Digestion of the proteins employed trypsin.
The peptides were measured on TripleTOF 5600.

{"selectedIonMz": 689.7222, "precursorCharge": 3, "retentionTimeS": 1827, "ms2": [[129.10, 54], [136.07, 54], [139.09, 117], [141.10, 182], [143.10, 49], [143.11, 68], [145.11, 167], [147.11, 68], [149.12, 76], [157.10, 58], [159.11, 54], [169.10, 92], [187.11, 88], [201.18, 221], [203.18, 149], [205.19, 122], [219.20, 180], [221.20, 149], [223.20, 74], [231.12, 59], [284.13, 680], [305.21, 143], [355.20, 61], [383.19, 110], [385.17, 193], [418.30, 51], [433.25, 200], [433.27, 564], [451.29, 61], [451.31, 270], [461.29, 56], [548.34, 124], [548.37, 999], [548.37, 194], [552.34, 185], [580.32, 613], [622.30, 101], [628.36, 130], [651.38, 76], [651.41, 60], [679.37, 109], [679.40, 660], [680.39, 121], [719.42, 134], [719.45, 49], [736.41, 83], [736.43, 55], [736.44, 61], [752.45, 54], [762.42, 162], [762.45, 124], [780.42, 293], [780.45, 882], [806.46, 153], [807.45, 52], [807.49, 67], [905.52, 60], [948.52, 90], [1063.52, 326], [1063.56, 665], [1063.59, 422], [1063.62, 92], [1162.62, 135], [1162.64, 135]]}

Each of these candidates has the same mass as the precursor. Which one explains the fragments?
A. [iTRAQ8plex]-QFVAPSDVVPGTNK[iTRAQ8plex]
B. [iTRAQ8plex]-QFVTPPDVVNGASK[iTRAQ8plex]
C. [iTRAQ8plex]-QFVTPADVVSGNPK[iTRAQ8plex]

[iTRAQ8plex]-QFVTPADVVSGNPK[iTRAQ8plex], listed as C.

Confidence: 0.99
Matched peaks:
cleaved tag	305.21
internal PADV	383.19
b1	433.27
y1	451.31
y2	548.37
a2	552.34
a3	651.41
b3	679.40
y4	719.42
b4-H2O	762.45
b4	780.45
y5	806.46
y6	905.52
b6	948.52
b7	1063.59
b8	1162.64